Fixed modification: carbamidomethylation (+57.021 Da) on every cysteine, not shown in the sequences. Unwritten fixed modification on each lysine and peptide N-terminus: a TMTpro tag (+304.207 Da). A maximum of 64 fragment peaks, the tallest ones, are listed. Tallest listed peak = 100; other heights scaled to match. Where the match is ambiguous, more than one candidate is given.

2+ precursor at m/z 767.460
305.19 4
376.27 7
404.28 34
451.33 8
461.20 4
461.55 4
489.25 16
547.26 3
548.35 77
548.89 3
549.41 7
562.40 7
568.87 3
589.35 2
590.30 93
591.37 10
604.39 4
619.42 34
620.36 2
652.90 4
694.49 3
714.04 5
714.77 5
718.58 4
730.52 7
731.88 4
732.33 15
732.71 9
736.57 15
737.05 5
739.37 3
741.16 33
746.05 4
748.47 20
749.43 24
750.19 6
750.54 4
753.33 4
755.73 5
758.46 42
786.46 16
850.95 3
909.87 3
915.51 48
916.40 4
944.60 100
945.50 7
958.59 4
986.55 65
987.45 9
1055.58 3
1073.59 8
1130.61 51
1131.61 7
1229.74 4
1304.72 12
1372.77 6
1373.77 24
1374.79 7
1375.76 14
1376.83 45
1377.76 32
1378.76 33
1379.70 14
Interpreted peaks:
- y1, 451.33
- y2, 548.35
- y3, 619.42
- y4, 748.47
- y6, 944.60
- y7, 1073.59
- y8, 1130.61
- b1, 404.28
- b2, 461.20
- b3, 590.30
- b5, 786.46
- b6, 915.51
- b7, 986.55
- y4-H2O, 730.52
- a1, 376.27
- a3, 562.40
- a7, 958.59
- p-H2O^2, 758.46
- b3 isotope, 591.37
- y3 isotope, 620.36
- b6 isotope, 916.40
- y6 isotope, 945.50
- b7 isotope, 987.45
- y8 isotope, 1131.61
Assignment: VGEPVEAPK
Confidence: confident
PTMs: only the fixed ones; Share of listed intensity explained: 63%; Neutral mass: 1532.905 Da

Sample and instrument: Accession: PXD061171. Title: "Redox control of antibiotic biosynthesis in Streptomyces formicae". Sample: Streptomyces formicae. Experimental condition: material: whole-cell biomass; medium: SFM agar; time: 5 days growth. Digestion protease: trypsin. Peptides were fragmented with CID and the spectra were recorded on Orbitrap Eclipse. Low-resolution MS/MS; allow 0.5 m/z on fragment masses.